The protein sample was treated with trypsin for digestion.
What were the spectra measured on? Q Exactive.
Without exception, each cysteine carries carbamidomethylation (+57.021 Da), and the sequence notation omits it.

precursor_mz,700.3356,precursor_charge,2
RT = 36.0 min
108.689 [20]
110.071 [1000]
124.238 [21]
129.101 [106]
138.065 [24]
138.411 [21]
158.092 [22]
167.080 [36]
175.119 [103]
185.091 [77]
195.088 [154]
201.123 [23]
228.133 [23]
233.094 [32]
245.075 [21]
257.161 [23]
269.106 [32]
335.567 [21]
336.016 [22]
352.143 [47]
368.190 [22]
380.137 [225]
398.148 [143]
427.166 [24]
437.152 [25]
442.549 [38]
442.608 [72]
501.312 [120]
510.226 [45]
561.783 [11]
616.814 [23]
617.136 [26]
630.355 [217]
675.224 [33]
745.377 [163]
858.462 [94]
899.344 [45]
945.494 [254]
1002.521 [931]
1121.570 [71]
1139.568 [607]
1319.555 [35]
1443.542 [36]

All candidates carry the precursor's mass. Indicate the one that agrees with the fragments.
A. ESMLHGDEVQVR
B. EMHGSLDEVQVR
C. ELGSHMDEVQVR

EMHGSLDEVQVR, option B. b and y ion matches: 5 for A, 10 for B and 5 for C.

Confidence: 0.99
Marked peaks:
m/z 175.119: y1
m/z 501.312: y4
m/z 630.355: y5
m/z 745.377: y6
m/z 858.462: y7
m/z 945.494: y8
m/z 1002.521: y9
m/z 1139.568: y10
m/z 398.148: b3
m/z 899.344: b8
m/z 158.092: y1-NH3
m/z 257.161: y2-NH3
m/z 1121.570: y10-H2O
m/z 561.783: y10-NH3 2+
m/z 380.137: b3-H2O
m/z 437.152: b4-H2O
m/z 233.094: a2
m/z 195.088: internal-HG
m/z 201.123: internal-SL
m/z 228.133: internal-VQ
m/z 245.075: internal-DE
m/z 269.106: internal-MH
m/z 110.071: imm H